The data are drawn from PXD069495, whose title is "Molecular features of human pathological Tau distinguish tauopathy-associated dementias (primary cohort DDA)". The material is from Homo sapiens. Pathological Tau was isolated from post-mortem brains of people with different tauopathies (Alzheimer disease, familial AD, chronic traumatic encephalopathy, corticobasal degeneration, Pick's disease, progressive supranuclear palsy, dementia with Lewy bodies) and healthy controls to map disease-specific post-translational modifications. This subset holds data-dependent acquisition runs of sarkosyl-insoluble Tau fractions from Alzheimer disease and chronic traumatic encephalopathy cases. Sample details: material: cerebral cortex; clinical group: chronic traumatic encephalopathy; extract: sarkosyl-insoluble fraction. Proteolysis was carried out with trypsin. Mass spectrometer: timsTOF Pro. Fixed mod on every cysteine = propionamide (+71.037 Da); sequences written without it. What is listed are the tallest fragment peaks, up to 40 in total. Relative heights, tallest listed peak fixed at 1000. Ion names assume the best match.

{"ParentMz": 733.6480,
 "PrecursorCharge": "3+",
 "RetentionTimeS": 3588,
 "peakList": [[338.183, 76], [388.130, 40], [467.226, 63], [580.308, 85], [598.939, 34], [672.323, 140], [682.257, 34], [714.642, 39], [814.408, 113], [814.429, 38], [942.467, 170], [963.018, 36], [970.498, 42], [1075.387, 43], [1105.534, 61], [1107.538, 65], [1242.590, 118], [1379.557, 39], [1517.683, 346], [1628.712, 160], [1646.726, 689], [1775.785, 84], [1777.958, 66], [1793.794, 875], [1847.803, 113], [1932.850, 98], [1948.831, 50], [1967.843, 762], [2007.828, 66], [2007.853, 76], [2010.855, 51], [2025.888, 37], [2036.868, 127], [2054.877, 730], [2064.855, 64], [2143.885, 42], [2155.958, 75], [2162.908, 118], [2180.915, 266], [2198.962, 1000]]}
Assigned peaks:
- 338.183: y2
- 467.226: y3
- 580.308: y4
- 814.408: y6
- 942.467: y7
- 1105.534: y8
- 1242.590: y9
- 672.323: y10++
- 1517.683: y11
- 1646.726: y12
- 1793.794: y13
- 1967.843: y14
- 2054.877: y15
- 714.642: y16+++
- 682.257: b6
- 1628.712: y12-H2O
- 1775.785: y13-H2O
- 2036.868: y15-H2O
- 388.130: b4-H2O
Match: GSSCFECTHYQSFLEYR, very high, 99%
Share of listed intensity explained: 66%
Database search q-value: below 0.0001
Source protein: Catechol O-methyltransferase (COMT, P21964)
Location: 235-251
Taxon: Homo sapiens
Observed mass: 2197.922 Da
Order not fixed by the main ion series: S12-F13, Y16-R17